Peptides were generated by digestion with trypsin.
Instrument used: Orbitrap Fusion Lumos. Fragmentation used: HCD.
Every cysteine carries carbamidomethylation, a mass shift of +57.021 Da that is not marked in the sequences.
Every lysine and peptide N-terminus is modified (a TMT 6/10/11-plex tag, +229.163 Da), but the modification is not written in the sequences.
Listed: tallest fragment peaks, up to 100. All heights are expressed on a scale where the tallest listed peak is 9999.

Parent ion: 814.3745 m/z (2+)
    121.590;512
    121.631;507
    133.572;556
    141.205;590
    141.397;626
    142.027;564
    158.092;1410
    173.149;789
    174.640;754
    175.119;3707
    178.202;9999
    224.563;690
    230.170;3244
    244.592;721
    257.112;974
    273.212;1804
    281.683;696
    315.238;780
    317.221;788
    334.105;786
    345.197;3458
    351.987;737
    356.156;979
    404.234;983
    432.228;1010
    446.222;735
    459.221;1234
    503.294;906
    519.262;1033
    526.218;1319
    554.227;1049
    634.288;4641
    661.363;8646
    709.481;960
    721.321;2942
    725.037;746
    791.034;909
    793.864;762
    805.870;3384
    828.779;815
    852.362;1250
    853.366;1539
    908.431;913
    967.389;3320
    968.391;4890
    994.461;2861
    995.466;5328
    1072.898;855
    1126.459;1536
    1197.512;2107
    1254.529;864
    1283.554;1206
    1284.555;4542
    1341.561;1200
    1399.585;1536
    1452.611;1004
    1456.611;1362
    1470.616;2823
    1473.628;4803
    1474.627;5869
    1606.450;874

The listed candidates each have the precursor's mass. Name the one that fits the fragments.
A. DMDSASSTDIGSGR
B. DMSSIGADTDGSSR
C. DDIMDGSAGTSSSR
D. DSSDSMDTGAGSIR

D, DSSDSMDTGAGSIR. How many b and y ions match? 3 for A, 3 for B, 3 for C and 12 for D.

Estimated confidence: 0.99
Assignments: 175.12: y1; 503.29: y5; 661.36: y7; 994.46: y10; 1283.55: y13; 345.20: b1; 432.23: b2; 519.26: b3; 634.29: b4; 721.32: b5; 852.36: b6; 967.39: b7; 158.09: y1-NH3; 404.23: a2; 334.11: DSM internal; 230.17: intact tag